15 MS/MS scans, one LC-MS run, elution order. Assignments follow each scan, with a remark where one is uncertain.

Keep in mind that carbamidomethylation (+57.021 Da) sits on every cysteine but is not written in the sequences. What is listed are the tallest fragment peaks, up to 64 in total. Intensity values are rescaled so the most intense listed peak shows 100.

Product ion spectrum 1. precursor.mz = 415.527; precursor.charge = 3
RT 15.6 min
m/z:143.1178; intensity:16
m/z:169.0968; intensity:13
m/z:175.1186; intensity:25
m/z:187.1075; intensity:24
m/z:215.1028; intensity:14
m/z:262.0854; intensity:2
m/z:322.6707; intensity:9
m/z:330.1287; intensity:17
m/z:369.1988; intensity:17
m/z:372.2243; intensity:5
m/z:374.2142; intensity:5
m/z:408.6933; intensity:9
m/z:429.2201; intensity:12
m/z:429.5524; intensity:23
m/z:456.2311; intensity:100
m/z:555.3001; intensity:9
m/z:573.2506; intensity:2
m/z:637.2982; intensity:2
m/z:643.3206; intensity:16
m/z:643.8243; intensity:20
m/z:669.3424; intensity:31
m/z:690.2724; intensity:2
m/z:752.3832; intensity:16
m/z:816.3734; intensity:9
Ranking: {"VDDVM[Oxidation]NVSGHR": "99%"}
Peak assignments:
m/z:143.1178; intensity:16; ann:unassigned
m/z:169.0968; intensity:13; ann:unassigned
m/z:175.1186; intensity:25; ann:y1
m/z:187.1075; intensity:24; ann:a2
m/z:215.1028; intensity:14; ann:b2
m/z:262.0854; intensity:2; ann:internal M[Oxidation]N
m/z:322.6707; intensity:9; ann:unassigned
m/z:330.1287; intensity:17; ann:b3
m/z:369.1988; intensity:17; ann:y3
m/z:372.2243; intensity:5; ann:unassigned
m/z:374.2142; intensity:5; ann:unassigned
m/z:408.6933; intensity:9; ann:y7++
m/z:429.2201; intensity:12; ann:unassigned
m/z:429.5524; intensity:23; ann:unassigned
m/z:456.2311; intensity:100; ann:y4
m/z:555.3001; intensity:9; ann:y5
m/z:573.2506; intensity:2; ann:y10++
m/z:637.2982; intensity:2; ann:unassigned
m/z:643.3206; intensity:16; ann:unassigned
m/z:643.8243; intensity:20; ann:unassigned
m/z:669.3424; intensity:31; ann:y6
m/z:690.2724; intensity:2; ann:b6
m/z:752.3832; intensity:16; ann:y7-CH4SO
m/z:816.3734; intensity:9; ann:y7

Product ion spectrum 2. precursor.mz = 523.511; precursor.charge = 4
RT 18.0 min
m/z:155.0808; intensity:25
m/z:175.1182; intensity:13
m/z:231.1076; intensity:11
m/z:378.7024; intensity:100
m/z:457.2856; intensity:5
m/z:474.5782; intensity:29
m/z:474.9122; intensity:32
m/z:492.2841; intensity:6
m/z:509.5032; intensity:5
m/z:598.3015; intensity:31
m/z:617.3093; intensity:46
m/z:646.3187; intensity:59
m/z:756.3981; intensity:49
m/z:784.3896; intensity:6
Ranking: no confident match

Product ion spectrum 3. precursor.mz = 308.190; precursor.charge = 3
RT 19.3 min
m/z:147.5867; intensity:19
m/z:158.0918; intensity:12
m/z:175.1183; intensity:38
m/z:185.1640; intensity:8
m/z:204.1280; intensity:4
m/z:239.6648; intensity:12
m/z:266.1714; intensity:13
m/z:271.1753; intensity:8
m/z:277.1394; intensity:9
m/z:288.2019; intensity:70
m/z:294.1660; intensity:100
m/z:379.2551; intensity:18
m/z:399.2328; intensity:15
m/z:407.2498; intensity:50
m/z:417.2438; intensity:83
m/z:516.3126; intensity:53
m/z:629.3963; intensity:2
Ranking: {"RHLVELR": "50%", "RHIVELR": "50%"}
Peak assignments (top candidate):
m/z:147.5867; intensity:19; ann:b2++
m/z:158.0918; intensity:12; ann:y1-NH3
m/z:175.1183; intensity:38; ann:y1
m/z:185.1640; intensity:8; ann:unassigned
m/z:204.1280; intensity:4; ann:b3++
m/z:239.6648; intensity:12; ann:unassigned
m/z:266.1714; intensity:13; ann:a2
m/z:271.1753; intensity:8; ann:y2-NH3
m/z:277.1394; intensity:9; ann:b2-NH3
m/z:288.2019; intensity:70; ann:y2
m/z:294.1660; intensity:100; ann:b2
m/z:379.2551; intensity:18; ann:a3
m/z:399.2328; intensity:15; ann:y3-H2O
m/z:407.2498; intensity:50; ann:b3
m/z:417.2438; intensity:83; ann:y3
m/z:516.3126; intensity:53; ann:y4
m/z:629.3963; intensity:2; ann:y5

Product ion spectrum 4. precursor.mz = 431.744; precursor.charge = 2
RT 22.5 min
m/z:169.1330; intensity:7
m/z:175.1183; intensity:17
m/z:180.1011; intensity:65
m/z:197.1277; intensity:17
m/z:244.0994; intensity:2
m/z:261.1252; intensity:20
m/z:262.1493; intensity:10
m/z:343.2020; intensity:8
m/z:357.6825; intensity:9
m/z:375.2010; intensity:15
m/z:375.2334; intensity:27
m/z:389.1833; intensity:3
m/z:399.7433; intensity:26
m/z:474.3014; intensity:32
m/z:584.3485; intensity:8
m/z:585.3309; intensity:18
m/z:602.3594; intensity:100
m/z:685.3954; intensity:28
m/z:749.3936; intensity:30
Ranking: {"IM[Oxidation]QVLSR": "99%"}
Peak assignments:
m/z:169.1330; intensity:7; ann:unassigned
m/z:175.1183; intensity:17; ann:y1
m/z:180.1011; intensity:65; ann:unassigned
m/z:197.1277; intensity:17; ann:b2-CH4SO
m/z:244.0994; intensity:2; ann:unassigned
m/z:261.1252; intensity:20; ann:b2
m/z:262.1493; intensity:10; ann:y2
m/z:343.2020; intensity:8; ann:y6-CH4SO++
m/z:357.6825; intensity:9; ann:unassigned
m/z:375.2010; intensity:15; ann:y6++
m/z:375.2334; intensity:27; ann:y3
m/z:389.1833; intensity:3; ann:b3
m/z:399.7433; intensity:26; ann:precursor-CH4SO++
m/z:474.3014; intensity:32; ann:y4
m/z:584.3485; intensity:8; ann:y5-H2O
m/z:585.3309; intensity:18; ann:y5-NH3
m/z:602.3594; intensity:100; ann:y5
m/z:685.3954; intensity:28; ann:y6-CH4SO
m/z:749.3936; intensity:30; ann:y6

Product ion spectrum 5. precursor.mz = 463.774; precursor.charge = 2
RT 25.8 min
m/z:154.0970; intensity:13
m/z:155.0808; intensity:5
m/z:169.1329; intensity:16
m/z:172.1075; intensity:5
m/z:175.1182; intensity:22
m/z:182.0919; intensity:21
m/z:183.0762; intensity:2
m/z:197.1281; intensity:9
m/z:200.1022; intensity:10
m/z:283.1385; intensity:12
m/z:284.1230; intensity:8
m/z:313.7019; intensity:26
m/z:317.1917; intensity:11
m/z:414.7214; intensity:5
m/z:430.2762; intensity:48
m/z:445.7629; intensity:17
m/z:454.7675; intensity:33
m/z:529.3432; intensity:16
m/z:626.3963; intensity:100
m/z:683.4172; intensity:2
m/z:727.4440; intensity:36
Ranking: {"QATPVLAAR": "95%"}
Peak assignments:
m/z:154.0970; intensity:13; ann:unassigned
m/z:155.0808; intensity:5; ann:unassigned
m/z:169.1329; intensity:16; ann:internal PV-CO
m/z:172.1075; intensity:5; ann:a2
m/z:175.1182; intensity:22; ann:y1
m/z:182.0919; intensity:21; ann:b2-H2O
m/z:183.0762; intensity:2; ann:b2-NH3
m/z:197.1281; intensity:9; ann:internal PV
m/z:200.1022; intensity:10; ann:b2
m/z:283.1385; intensity:12; ann:b3-H2O
m/z:284.1230; intensity:8; ann:b3-NH3
m/z:313.7019; intensity:26; ann:y6++
m/z:317.1917; intensity:11; ann:y3
m/z:414.7214; intensity:5; ann:unassigned
m/z:430.2762; intensity:48; ann:y4
m/z:445.7629; intensity:17; ann:unassigned
m/z:454.7675; intensity:33; ann:precursor-H2O++
m/z:529.3432; intensity:16; ann:y5
m/z:626.3963; intensity:100; ann:y6
m/z:683.4172; intensity:2; ann:unassigned
m/z:727.4440; intensity:36; ann:y7

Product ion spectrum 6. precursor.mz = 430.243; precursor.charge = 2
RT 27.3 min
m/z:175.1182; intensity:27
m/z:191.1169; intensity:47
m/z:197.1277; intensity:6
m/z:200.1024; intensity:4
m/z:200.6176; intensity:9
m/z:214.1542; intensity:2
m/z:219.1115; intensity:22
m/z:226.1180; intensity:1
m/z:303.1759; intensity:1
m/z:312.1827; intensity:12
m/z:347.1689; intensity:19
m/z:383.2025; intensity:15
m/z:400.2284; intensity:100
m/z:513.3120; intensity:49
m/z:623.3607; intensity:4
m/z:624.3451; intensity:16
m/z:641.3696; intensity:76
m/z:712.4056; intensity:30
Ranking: {"FAQLPQR": "98%"}
Peak assignments:
m/z:175.1182; intensity:27; ann:y1
m/z:191.1169; intensity:47; ann:a2
m/z:197.1277; intensity:6; ann:unassigned
m/z:200.1024; intensity:4; ann:internal AQ
m/z:200.6176; intensity:9; ann:unassigned
m/z:214.1542; intensity:2; ann:unassigned
m/z:219.1115; intensity:22; ann:b2
m/z:226.1180; intensity:1; ann:internal PQ
m/z:303.1759; intensity:1; ann:y2
m/z:312.1827; intensity:12; ann:unassigned
m/z:347.1689; intensity:19; ann:b3
m/z:383.2025; intensity:15; ann:y3-NH3
m/z:400.2284; intensity:100; ann:y3
m/z:513.3120; intensity:49; ann:y4
m/z:623.3607; intensity:4; ann:unassigned
m/z:624.3451; intensity:16; ann:y5-NH3
m/z:641.3696; intensity:76; ann:y5
m/z:712.4056; intensity:30; ann:y6

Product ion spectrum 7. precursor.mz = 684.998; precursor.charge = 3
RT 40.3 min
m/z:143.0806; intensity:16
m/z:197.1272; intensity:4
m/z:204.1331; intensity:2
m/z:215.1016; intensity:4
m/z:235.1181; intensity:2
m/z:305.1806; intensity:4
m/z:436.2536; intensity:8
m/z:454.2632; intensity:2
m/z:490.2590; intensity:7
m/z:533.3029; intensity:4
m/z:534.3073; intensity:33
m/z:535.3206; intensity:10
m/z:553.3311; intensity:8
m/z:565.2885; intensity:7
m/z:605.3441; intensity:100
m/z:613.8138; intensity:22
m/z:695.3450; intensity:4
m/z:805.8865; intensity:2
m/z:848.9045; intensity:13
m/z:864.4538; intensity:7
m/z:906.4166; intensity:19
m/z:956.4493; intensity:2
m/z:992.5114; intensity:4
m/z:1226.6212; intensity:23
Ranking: {"AAVDSGYYPHQFQVGQTGK": "99%"}
Peak assignments:
m/z:143.0806; intensity:16; ann:b2
m/z:197.1272; intensity:4; ann:unassigned
m/z:204.1331; intensity:2; ann:y2
m/z:215.1016; intensity:4; ann:internal VD
m/z:235.1181; intensity:2; ann:internal PH
m/z:305.1806; intensity:4; ann:y3
m/z:436.2536; intensity:8; ann:unassigned
m/z:454.2632; intensity:2; ann:unassigned
m/z:490.2590; intensity:7; ann:y5
m/z:533.3029; intensity:4; ann:unassigned
m/z:534.3073; intensity:33; ann:unassigned
m/z:535.3206; intensity:10; ann:unassigned
m/z:553.3311; intensity:8; ann:unassigned
m/z:565.2885; intensity:7; ann:y10++
m/z:605.3441; intensity:100; ann:unassigned
m/z:613.8138; intensity:22; ann:y11++
m/z:695.3450; intensity:4; ann:y12++
m/z:805.8865; intensity:2; ann:unassigned
m/z:848.9045; intensity:13; ann:y15++
m/z:864.4538; intensity:7; ann:y8
m/z:906.4166; intensity:19; ann:y16++
m/z:956.4493; intensity:2; ann:unassigned
m/z:992.5114; intensity:4; ann:y9
m/z:1226.6212; intensity:23; ann:y11

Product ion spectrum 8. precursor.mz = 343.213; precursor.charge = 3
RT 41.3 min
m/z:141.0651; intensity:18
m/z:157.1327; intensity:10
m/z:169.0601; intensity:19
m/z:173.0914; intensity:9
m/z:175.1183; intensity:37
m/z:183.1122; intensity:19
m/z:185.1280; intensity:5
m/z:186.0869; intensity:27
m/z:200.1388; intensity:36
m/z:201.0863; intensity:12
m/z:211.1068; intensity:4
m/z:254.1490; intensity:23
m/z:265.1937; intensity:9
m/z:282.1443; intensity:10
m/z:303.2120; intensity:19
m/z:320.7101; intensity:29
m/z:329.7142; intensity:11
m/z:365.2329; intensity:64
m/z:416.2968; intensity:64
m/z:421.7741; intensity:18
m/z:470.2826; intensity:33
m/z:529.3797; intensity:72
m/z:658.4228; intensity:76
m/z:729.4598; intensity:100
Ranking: {"ANIAEILKR": "99%"}
Peak assignments:
m/z:141.0651; intensity:18; ann:unassigned
m/z:157.1327; intensity:10; ann:internal IA-CO
m/z:169.0601; intensity:19; ann:b2-NH3
m/z:173.0914; intensity:9; ann:internal AE-CO
m/z:175.1183; intensity:37; ann:y1
m/z:183.1122; intensity:19; ann:unassigned
m/z:185.1280; intensity:5; ann:internal IA
m/z:186.0869; intensity:27; ann:b2
m/z:200.1388; intensity:36; ann:y3-NH3++
m/z:201.0863; intensity:12; ann:internal AE
m/z:211.1068; intensity:4; ann:unassigned
m/z:254.1490; intensity:23; ann:unassigned
m/z:265.1937; intensity:9; ann:y4++
m/z:282.1443; intensity:10; ann:b3-NH3
m/z:303.2120; intensity:19; ann:y2
m/z:320.7101; intensity:29; ann:y5-H2O++
m/z:329.7142; intensity:11; ann:y5++
m/z:365.2329; intensity:64; ann:y6++
m/z:416.2968; intensity:64; ann:y3
m/z:421.7741; intensity:18; ann:y7++
m/z:470.2826; intensity:33; ann:y8-NH3++
m/z:529.3797; intensity:72; ann:y4
m/z:658.4228; intensity:76; ann:y5
m/z:729.4598; intensity:100; ann:y6

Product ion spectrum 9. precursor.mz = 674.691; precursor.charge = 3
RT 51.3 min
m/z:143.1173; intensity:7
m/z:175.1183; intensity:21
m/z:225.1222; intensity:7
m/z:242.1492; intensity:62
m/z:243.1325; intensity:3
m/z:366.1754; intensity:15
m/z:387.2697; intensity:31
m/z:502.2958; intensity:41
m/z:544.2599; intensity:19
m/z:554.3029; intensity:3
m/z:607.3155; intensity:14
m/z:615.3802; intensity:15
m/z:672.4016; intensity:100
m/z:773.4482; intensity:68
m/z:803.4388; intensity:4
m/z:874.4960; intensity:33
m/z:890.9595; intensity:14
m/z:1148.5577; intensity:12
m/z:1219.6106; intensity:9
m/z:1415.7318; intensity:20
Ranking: {"LQVEHPVSEETTGIDLVR": "50%", "LQVEHPVSEETTGLDLVR": "50%"}
Peak assignments (top candidate):
m/z:143.1173; intensity:7; ann:unassigned
m/z:175.1183; intensity:21; ann:y1
m/z:225.1222; intensity:7; ann:b2-NH3
m/z:242.1492; intensity:62; ann:b2
m/z:243.1325; intensity:3; ann:unassigned
m/z:366.1754; intensity:15; ann:internal VEH
m/z:387.2697; intensity:31; ann:y3
m/z:502.2958; intensity:41; ann:y4
m/z:544.2599; intensity:19; ann:unassigned
m/z:554.3029; intensity:3; ann:unassigned
m/z:607.3155; intensity:14; ann:b5
m/z:615.3802; intensity:15; ann:y5
m/z:672.4016; intensity:100; ann:y6
m/z:773.4482; intensity:68; ann:y7
m/z:803.4388; intensity:4; ann:b7
m/z:874.4960; intensity:33; ann:y8
m/z:890.9595; intensity:14; ann:y16++
m/z:1148.5577; intensity:12; ann:b10
m/z:1219.6106; intensity:9; ann:y11
m/z:1415.7318; intensity:20; ann:y13

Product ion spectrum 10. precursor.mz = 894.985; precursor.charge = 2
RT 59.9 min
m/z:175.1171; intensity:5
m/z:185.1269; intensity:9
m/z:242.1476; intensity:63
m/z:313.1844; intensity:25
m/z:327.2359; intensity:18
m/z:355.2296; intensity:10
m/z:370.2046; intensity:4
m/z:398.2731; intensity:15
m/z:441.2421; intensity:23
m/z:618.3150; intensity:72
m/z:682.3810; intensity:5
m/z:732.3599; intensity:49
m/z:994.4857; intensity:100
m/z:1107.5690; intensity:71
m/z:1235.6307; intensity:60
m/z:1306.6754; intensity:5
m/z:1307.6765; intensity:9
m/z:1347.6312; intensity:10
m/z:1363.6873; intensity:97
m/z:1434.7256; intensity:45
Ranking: {"ALGLAGAQIVYNPSATSR": "99%"}
Peak assignments:
m/z:175.1171; intensity:5; ann:y1
m/z:185.1269; intensity:9; ann:b2
m/z:242.1476; intensity:63; ann:b3
m/z:313.1844; intensity:25; ann:internal AQI
m/z:327.2359; intensity:18; ann:a4
m/z:355.2296; intensity:10; ann:b4
m/z:370.2046; intensity:4; ann:internal GAQI
m/z:398.2731; intensity:15; ann:unassigned
m/z:441.2421; intensity:23; ann:unassigned
m/z:618.3150; intensity:72; ann:y6
m/z:682.3810; intensity:5; ann:b8
m/z:732.3599; intensity:49; ann:y7
m/z:994.4857; intensity:100; ann:y9
m/z:1107.5690; intensity:71; ann:y10
m/z:1235.6307; intensity:60; ann:y11
m/z:1306.6754; intensity:5; ann:y12
m/z:1307.6765; intensity:9; ann:unassigned
m/z:1347.6312; intensity:10; ann:unassigned
m/z:1363.6873; intensity:97; ann:y13
m/z:1434.7256; intensity:45; ann:y14

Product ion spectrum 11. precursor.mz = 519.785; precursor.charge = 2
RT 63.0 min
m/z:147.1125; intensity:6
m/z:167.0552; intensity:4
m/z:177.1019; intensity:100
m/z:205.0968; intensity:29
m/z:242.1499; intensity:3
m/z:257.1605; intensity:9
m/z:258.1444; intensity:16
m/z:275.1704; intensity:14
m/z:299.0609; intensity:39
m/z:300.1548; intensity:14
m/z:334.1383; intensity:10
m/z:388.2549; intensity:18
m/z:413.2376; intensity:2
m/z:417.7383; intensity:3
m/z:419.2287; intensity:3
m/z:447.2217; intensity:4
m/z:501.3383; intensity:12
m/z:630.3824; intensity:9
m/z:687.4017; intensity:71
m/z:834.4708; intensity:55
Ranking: {"GFFGEILQK": "99%"}
Peak assignments:
m/z:147.1125; intensity:6; ann:y1
m/z:167.0552; intensity:4; ann:unassigned
m/z:177.1019; intensity:100; ann:a2
m/z:205.0968; intensity:29; ann:b2
m/z:242.1499; intensity:3; ann:internal LQ
m/z:257.1605; intensity:9; ann:y2-H2O
m/z:258.1444; intensity:16; ann:y2-NH3
m/z:275.1704; intensity:14; ann:y2
m/z:299.0609; intensity:39; ann:unassigned
m/z:300.1548; intensity:14; ann:internal GEI
m/z:334.1383; intensity:10; ann:internal FGE
m/z:388.2549; intensity:18; ann:y3
m/z:413.2376; intensity:2; ann:internal GEIL
m/z:417.7383; intensity:3; ann:y7++
m/z:419.2287; intensity:3; ann:unassigned
m/z:447.2217; intensity:4; ann:internal FGEI
m/z:501.3383; intensity:12; ann:y4
m/z:630.3824; intensity:9; ann:y5
m/z:687.4017; intensity:71; ann:y6
m/z:834.4708; intensity:55; ann:y7

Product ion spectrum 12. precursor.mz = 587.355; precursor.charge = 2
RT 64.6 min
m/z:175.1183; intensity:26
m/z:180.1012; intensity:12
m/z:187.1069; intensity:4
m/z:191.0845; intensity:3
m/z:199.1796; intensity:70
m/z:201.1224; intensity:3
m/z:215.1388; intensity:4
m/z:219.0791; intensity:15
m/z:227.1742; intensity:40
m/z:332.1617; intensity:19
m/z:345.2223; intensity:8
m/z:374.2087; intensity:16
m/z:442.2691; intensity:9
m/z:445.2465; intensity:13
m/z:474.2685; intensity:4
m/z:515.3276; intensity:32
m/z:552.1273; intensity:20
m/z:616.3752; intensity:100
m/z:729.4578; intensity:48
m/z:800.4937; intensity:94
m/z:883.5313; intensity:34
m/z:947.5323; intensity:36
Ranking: {"LLM[Oxidation]ALTGLGIR": "99%"}
Peak assignments:
m/z:175.1183; intensity:26; ann:y1
m/z:180.1012; intensity:12; ann:unassigned
m/z:187.1069; intensity:4; ann:unassigned
m/z:191.0845; intensity:3; ann:internal M[Oxidation]A-CO
m/z:199.1796; intensity:70; ann:a2
m/z:201.1224; intensity:3; ann:unassigned
m/z:215.1388; intensity:4; ann:internal LT
m/z:219.0791; intensity:15; ann:internal M[Oxidation]A
m/z:227.1742; intensity:40; ann:b2
m/z:332.1617; intensity:19; ann:internal LM[Oxidation]A
m/z:345.2223; intensity:8; ann:y3
m/z:374.2087; intensity:16; ann:b3
m/z:442.2691; intensity:9; ann:y9-CH4SO++
m/z:445.2465; intensity:13; ann:b4
m/z:474.2685; intensity:4; ann:y9++
m/z:515.3276; intensity:32; ann:y5
m/z:552.1273; intensity:20; ann:unassigned
m/z:616.3752; intensity:100; ann:y6
m/z:729.4578; intensity:48; ann:y7
m/z:800.4937; intensity:94; ann:y8
m/z:883.5313; intensity:34; ann:y9-CH4SO
m/z:947.5323; intensity:36; ann:y9

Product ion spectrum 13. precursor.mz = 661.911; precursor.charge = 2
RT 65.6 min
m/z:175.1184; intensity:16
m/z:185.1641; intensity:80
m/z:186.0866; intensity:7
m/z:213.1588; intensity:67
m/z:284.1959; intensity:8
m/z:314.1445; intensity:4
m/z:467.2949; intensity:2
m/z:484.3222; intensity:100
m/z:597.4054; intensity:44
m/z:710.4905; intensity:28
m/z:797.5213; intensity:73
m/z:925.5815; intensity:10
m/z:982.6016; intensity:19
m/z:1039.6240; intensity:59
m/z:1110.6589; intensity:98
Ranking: {"VLAGGQSLLPVLR": "99%"}
Peak assignments:
m/z:175.1184; intensity:16; ann:y1
m/z:185.1641; intensity:80; ann:a2
m/z:186.0866; intensity:7; ann:internal GQ
m/z:213.1588; intensity:67; ann:b2
m/z:284.1959; intensity:8; ann:b3
m/z:314.1445; intensity:4; ann:internal AGGQ
m/z:467.2949; intensity:2; ann:y4-NH3
m/z:484.3222; intensity:100; ann:y4
m/z:597.4054; intensity:44; ann:y5
m/z:710.4905; intensity:28; ann:y6
m/z:797.5213; intensity:73; ann:y7
m/z:925.5815; intensity:10; ann:y8
m/z:982.6016; intensity:19; ann:y9
m/z:1039.6240; intensity:59; ann:y10
m/z:1110.6589; intensity:98; ann:y11

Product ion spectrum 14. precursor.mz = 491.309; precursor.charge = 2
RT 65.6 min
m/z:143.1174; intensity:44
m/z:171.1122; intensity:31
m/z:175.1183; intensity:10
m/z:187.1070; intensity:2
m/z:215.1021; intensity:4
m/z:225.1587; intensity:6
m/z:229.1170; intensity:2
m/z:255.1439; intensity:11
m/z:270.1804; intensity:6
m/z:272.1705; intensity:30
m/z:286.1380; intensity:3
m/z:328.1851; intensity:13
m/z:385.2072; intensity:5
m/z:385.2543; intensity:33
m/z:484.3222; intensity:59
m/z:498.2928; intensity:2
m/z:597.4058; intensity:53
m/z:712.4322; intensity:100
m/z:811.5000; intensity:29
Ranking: {"GLVDLVIPR": "99%"}
Peak assignments:
m/z:143.1174; intensity:44; ann:a2
m/z:171.1122; intensity:31; ann:b2
m/z:175.1183; intensity:10; ann:y1
m/z:187.1070; intensity:2; ann:internal VD-CO
m/z:215.1021; intensity:4; ann:internal VD
m/z:225.1587; intensity:6; ann:unassigned
m/z:229.1170; intensity:2; ann:internal DL
m/z:255.1439; intensity:11; ann:y2-NH3
m/z:270.1804; intensity:6; ann:b3
m/z:272.1705; intensity:30; ann:y2
m/z:286.1380; intensity:3; ann:unassigned
m/z:328.1851; intensity:13; ann:internal LVD
m/z:385.2072; intensity:5; ann:b4
m/z:385.2543; intensity:33; ann:y3
m/z:484.3222; intensity:59; ann:y4
m/z:498.2928; intensity:2; ann:b5
m/z:597.4058; intensity:53; ann:y5
m/z:712.4322; intensity:100; ann:y6
m/z:811.5000; intensity:29; ann:y7

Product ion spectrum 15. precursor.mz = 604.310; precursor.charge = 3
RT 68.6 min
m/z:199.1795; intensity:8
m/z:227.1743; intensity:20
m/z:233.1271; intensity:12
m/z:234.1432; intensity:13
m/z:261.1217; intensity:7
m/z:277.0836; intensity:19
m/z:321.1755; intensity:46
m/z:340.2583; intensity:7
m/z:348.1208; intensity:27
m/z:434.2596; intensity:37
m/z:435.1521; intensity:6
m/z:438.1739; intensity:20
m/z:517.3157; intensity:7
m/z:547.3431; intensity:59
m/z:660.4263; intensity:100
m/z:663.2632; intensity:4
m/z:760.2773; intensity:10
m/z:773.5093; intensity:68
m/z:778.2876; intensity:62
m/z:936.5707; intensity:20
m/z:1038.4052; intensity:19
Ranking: {"M[Oxidation]EASLDDPYILLLSSK": "99%"}
Peak assignments:
m/z:199.1795; intensity:8; ann:internal IL-CO
m/z:227.1743; intensity:20; ann:internal IL
m/z:233.1271; intensity:12; ann:internal PY-CO
m/z:234.1432; intensity:13; ann:y2
m/z:261.1217; intensity:7; ann:internal PY
m/z:277.0836; intensity:19; ann:b2
m/z:321.1755; intensity:46; ann:y3
m/z:340.2583; intensity:7; ann:internal ILL
m/z:348.1208; intensity:27; ann:b3
m/z:434.2596; intensity:37; ann:y4
m/z:435.1521; intensity:6; ann:b4
m/z:438.1739; intensity:20; ann:unassigned
m/z:517.3157; intensity:7; ann:y9++
m/z:547.3431; intensity:59; ann:y5
m/z:660.4263; intensity:100; ann:y6
m/z:663.2632; intensity:4; ann:b6
m/z:760.2773; intensity:10; ann:b7-H2O
m/z:773.5093; intensity:68; ann:y7
m/z:778.2876; intensity:62; ann:b7
m/z:936.5707; intensity:20; ann:y8
m/z:1038.4052; intensity:19; ann:b9

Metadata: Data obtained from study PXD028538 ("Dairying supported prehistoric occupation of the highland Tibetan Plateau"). Proteins were cut into peptides with trypsin. Tandem mass spectra were obtained on Q Exactive.